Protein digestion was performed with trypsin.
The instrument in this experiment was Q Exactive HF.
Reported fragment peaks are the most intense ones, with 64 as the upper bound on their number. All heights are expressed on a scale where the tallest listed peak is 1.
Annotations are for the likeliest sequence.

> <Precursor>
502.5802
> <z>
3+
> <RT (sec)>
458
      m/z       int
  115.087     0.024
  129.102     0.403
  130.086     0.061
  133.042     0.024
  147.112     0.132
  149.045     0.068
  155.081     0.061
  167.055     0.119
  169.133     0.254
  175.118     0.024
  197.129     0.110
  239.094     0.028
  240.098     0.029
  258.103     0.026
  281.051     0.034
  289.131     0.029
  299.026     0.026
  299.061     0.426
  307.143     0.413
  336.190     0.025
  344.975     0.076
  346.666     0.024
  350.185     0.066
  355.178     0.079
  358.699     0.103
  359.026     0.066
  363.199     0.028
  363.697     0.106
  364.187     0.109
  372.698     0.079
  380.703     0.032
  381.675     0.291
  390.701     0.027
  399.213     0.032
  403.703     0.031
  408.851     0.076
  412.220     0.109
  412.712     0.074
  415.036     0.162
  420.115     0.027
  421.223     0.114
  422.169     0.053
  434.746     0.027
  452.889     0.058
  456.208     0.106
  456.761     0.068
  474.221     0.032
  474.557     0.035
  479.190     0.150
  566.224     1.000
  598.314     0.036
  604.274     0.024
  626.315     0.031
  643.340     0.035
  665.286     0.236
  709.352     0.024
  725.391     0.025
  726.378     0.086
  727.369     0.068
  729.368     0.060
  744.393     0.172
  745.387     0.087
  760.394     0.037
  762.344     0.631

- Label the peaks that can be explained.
  566.224,y5
762.344,y7
307.143,y2
129.102,b2++
381.675,y7++
169.133,PV-CO internal
665.286,y6
744.393,b6
479.190,y4
147.112,y1
421.223,b7++
197.129,PV internal
364.187,b6-NH3++
412.220,b7-H2O++
363.697,b6-H2O++
456.208,QETP internal
726.378,b6-H2O
372.698,b6++
412.712,b7-NH3++
727.369,b6-NH3
130.086,y1-NH3
422.169,y3
643.340,b5
626.315,b5-NH3
289.131,y2-H2O
240.098,y4++
420.115,SGDC[+57.0215] internal
133.042,C(cam) immonium

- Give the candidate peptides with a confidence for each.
  KKEQETPVSGDC[+57.0215]K
Probability correct: 99%

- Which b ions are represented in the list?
  b2, b5, b6 and b7.

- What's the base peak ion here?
  At m/z 566.224: y5, corresponding to the last 5 residues (SGDCK), charge 1+.

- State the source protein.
  Uncharacterized protein (A0A7M7Q7M3), residues 5 to 17 (other genes whose proteins hold it: 3).

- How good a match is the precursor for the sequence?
  The calculated m/z is 502.5803, so the error is -0.3 ppm.